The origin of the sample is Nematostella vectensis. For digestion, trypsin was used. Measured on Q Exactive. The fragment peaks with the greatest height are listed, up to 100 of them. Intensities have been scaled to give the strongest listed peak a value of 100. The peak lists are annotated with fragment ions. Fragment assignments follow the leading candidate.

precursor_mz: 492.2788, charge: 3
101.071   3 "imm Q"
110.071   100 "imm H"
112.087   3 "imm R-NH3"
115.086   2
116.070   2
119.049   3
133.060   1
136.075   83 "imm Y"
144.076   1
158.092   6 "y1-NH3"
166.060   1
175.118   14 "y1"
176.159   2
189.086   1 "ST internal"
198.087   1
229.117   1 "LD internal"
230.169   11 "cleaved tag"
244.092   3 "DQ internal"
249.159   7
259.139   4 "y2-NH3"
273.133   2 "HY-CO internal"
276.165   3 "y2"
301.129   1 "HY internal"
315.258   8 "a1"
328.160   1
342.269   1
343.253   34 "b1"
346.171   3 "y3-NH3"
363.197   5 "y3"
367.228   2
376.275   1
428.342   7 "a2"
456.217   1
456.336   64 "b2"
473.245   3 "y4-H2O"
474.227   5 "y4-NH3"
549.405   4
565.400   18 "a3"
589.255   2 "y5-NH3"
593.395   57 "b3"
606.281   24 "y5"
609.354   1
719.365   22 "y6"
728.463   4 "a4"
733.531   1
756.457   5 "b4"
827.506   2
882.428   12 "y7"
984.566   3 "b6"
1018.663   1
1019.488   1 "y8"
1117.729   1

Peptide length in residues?
It has 10 residues.

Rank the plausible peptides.
(tmt)-LIHYLDQSTR
Certainty: confident, 99%

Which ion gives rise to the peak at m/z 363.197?
The ion y3 gives the peak at m/z 363.197; it corresponds to the last 3 residues (STR), charge 1+.

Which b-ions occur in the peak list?
b1, b2, b3, b4 and b6.